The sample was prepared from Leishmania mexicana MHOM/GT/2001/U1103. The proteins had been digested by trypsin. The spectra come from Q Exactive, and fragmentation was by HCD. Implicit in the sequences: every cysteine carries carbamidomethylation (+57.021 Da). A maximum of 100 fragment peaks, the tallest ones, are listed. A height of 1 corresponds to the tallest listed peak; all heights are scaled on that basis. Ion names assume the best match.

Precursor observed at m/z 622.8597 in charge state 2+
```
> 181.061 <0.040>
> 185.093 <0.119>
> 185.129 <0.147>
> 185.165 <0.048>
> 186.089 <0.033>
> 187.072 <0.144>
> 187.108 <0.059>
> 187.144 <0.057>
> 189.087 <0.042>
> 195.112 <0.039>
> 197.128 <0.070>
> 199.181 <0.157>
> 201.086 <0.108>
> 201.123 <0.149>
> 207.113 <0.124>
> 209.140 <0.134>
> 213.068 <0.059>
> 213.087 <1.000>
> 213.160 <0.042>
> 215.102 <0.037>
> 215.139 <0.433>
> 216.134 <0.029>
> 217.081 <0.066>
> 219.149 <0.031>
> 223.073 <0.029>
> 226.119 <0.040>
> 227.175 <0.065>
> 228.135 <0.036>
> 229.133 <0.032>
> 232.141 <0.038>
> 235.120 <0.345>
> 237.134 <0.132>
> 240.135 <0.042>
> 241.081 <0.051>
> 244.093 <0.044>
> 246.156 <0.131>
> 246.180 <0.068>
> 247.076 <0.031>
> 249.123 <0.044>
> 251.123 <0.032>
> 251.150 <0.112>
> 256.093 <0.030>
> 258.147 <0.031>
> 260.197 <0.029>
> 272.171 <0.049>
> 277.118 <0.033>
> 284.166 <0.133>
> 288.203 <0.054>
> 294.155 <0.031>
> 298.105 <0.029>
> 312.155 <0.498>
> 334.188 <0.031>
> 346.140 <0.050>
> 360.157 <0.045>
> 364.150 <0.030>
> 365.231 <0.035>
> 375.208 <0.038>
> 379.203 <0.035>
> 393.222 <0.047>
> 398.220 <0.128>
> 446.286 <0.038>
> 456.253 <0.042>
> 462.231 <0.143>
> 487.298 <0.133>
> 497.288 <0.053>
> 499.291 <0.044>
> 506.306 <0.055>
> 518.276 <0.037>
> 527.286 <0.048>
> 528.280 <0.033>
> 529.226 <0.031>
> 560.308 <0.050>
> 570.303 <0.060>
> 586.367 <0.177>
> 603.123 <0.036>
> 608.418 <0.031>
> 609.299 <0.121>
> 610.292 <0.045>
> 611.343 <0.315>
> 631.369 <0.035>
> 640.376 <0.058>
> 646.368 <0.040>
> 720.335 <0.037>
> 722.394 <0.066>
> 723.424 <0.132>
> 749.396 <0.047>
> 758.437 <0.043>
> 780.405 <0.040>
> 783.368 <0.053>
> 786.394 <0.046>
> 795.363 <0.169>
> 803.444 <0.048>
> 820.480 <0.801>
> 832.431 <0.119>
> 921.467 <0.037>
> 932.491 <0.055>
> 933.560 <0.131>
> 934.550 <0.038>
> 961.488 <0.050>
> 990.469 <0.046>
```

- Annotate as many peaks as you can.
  [(288.203, "y2"), (487.298, "y4"), (586.367, "y5"), (723.424, "y6"), (820.480, "y7"), (933.560, "y8"), (213.087, "b2"), (312.155, "b3"), (527.286, "b10-NH3²⁺"), (185.093, "a2"), (334.188, "internal PHV"), (646.368, "internal PHVAQL")]

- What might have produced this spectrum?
  PDVLPHVAQLR [99%]

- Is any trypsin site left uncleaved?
  None present.

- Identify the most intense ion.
  m/z 213.087 is identified as b2, representing the first 2 residues (PD), charge 1+.

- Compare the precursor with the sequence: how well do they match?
  With a calculated m/z of 622.8591, the error comes to +0.9 ppm.

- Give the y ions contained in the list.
  y2, y4, y5, y6, y7 and y8.